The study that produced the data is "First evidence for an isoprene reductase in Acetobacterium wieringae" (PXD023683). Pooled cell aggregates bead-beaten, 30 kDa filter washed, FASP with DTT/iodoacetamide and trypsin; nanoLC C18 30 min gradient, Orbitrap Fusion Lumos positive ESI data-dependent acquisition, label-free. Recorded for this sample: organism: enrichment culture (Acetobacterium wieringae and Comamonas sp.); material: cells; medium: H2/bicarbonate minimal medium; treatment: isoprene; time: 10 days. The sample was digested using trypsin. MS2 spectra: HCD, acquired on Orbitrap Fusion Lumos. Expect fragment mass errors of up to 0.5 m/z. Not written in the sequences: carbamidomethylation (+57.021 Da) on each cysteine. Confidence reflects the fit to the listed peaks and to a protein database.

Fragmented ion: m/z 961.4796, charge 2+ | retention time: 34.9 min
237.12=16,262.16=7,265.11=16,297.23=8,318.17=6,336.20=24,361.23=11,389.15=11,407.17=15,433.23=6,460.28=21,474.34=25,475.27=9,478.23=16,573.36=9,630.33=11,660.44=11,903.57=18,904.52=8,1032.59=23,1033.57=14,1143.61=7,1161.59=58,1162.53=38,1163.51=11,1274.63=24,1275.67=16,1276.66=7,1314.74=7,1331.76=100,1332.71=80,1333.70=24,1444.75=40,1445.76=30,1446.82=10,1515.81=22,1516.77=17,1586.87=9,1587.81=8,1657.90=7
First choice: TYAAALGIEENEADIVSR
Conf.: near certain
Also possible: none
Modified residues: none
Chemical formula: C82H132N22O31
Calculated mass: 1920.9429 Da
Precursor mass error: +0.9 ppm
Cleavages seen: 14 of 17
Observed mass: 1920.945 Da
Order taken from the database: T1-Y2, N11-E12, S17-R18
Assignments:
262.16  y2
361.23  y3
474.34  y4
660.44  y6
903.57  y8
1032.59  y9
1161.59  y10
1274.63  y11
1331.76  y12
1444.75  y13
1515.81  y14
1586.87  y15
1657.90  y16
265.11  b2
336.20  b3
407.17  b4
478.23  b5
1333.70  b13
1143.61  y10-H2O
1314.74  y12-NH3
318.17  b3-H2O
389.15  b4-H2O
460.28  b5-H2O
573.36  b6-H2O
630.33  b7-H2O
237.12  a2
475.27  y4 iso1
904.52  y8 iso1
1033.57  y9 iso1
1162.53  y10 iso1
1275.67  y11 iso1
1332.71  y12 iso1
1445.76  y13 iso1
1516.77  y14 iso1
1587.81  y15 iso1